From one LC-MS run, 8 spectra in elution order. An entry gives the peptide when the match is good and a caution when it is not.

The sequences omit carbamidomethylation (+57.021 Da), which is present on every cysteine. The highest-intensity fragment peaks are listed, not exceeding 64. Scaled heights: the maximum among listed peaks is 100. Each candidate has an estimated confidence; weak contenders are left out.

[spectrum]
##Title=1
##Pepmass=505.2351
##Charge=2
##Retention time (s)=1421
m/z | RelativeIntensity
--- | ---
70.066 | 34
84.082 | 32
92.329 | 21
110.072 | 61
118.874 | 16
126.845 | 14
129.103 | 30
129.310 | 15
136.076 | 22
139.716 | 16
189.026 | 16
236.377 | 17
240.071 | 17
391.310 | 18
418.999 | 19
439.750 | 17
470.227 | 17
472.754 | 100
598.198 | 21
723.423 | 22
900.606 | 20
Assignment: unidentified

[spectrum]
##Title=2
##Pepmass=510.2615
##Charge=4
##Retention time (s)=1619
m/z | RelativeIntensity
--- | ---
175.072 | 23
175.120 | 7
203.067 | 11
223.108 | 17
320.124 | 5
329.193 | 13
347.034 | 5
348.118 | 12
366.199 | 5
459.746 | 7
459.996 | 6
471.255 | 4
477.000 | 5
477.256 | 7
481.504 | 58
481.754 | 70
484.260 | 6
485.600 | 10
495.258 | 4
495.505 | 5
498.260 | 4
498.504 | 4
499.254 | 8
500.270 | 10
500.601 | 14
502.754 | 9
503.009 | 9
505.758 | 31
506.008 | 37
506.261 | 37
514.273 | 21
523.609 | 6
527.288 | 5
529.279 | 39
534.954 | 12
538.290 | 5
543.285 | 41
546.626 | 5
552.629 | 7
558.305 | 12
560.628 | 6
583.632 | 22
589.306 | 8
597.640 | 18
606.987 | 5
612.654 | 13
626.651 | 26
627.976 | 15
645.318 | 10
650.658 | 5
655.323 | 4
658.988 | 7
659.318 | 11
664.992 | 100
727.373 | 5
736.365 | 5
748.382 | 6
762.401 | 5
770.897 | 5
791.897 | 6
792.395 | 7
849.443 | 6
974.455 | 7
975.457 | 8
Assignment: no confident match

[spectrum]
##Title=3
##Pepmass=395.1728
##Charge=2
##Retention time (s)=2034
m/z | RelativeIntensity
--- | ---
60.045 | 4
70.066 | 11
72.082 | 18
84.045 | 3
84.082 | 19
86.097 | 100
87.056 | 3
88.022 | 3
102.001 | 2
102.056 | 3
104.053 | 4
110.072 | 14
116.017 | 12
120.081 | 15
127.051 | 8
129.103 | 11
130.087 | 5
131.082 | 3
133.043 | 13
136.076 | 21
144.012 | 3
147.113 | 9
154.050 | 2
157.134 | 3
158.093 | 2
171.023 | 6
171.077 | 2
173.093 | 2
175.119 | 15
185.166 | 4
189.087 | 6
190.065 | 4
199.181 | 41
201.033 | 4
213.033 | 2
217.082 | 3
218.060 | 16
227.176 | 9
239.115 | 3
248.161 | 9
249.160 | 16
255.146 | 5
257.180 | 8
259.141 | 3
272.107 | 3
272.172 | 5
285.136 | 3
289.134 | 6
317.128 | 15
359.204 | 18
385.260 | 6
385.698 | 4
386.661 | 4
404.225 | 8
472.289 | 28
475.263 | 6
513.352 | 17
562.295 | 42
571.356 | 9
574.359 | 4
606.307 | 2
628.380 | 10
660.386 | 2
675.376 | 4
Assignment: none found

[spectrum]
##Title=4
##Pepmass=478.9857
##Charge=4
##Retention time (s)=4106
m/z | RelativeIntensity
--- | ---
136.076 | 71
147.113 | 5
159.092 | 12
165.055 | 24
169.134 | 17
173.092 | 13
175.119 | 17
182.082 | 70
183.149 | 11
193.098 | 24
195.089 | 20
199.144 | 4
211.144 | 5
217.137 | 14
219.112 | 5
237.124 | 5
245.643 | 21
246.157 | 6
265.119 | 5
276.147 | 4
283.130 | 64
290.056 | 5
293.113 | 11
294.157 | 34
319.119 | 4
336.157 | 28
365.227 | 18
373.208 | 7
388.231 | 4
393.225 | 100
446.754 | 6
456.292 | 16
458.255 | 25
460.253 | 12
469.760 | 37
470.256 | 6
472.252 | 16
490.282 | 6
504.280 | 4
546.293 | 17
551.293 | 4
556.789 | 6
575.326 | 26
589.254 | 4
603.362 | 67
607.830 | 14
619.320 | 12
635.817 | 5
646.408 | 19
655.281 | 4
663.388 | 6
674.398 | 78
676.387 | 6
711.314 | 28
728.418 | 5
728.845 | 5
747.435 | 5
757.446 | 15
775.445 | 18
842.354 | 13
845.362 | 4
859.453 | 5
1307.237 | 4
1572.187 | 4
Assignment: none found

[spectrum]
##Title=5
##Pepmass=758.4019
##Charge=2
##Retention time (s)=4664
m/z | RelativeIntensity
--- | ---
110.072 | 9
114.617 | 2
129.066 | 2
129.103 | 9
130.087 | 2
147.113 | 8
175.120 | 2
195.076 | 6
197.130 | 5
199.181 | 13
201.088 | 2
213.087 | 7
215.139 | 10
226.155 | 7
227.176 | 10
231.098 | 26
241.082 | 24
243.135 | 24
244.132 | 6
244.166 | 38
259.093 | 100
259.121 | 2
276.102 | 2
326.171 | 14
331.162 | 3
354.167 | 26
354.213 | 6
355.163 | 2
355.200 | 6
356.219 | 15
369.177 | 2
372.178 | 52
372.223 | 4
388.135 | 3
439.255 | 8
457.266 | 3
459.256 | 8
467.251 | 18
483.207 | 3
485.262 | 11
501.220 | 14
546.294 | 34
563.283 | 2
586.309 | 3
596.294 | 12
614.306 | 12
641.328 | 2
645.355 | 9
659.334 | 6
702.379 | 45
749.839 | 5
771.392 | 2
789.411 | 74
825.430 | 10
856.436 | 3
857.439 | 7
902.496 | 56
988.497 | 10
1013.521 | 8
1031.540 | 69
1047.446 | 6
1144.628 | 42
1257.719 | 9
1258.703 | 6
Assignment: EEIIELSGVSSQPK
ID confidence: 0.99
Modifications: none | Protein: B-lymphocyte antigen CD20 (Ms4a1, P19437)
Matched peaks:
y1	147.113
y2	244.166
y3	372.223
y4	459.256
y5	546.294
y6	645.355
y7	702.379
y8	789.411
y9	902.496
y10	1031.540
y11	1144.628
y12	1257.719
b2	259.093
b3	372.178
b4	485.262
b5	614.306
y1-H2O	129.103
y1-NH3	130.087
y2-H2O	226.155
y3-H2O	354.213
y3-NH3	355.200
y8-H2O	771.392
y10-H2O	1013.521
b2-H2O	241.082
b3-H2O	354.167
b4-H2O	467.251
b5-H2O	596.294
a2	231.098
a4	457.266
a5	586.309
internal II-CO	199.181
internal EI-CO	215.139
internal II	227.176
internal EI	243.135
internal SGV	244.132
internal SGVS	331.162
internal EII	356.219

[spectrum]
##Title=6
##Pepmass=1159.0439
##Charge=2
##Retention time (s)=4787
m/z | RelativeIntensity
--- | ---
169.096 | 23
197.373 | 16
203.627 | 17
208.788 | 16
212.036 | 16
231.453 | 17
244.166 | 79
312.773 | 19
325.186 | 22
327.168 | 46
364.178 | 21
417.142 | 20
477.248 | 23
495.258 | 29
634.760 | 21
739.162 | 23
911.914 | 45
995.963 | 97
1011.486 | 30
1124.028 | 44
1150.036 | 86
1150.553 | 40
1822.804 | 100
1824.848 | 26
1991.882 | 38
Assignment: APGTPAPVQEENDSTAFMETPK
ID confidence: 0.60
Not ruled out: something unlisted, probability 0.40
Matched peaks:
y2	244.166
y9	1011.486
y16	1822.804
y16++	911.914
y18++	995.963
b2	169.096
b4	327.168
b6	495.258
b6-H2O	477.248
precursor-H2O++	1150.036
internal PVQ	325.186

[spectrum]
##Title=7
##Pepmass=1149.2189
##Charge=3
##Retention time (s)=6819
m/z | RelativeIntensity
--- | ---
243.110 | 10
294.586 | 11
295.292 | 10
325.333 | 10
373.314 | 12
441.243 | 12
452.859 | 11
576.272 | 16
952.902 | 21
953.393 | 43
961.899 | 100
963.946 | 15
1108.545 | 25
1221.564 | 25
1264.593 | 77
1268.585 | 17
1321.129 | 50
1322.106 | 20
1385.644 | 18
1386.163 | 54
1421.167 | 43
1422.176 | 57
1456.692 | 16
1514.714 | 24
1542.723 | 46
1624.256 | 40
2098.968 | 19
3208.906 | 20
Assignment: none found

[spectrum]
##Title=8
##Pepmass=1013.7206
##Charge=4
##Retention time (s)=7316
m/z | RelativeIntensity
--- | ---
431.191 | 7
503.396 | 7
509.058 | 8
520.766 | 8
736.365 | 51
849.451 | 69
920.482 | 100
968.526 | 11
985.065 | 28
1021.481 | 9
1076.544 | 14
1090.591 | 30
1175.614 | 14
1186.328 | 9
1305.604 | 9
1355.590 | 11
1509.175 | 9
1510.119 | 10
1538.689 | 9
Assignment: unknown

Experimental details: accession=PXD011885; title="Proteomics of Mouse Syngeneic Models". The biological material was derived from Mus musculus. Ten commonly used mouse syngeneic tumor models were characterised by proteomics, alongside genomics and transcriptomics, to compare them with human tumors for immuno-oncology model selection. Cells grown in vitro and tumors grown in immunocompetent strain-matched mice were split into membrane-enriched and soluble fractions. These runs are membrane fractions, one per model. Conditions of this sample: strain: A20; tumor type: B cell lymphoma; extract: membrane-enriched fraction. Proteins were proteolysed with trypsin. Instrument = Q Exactive; fragmentation = HCD.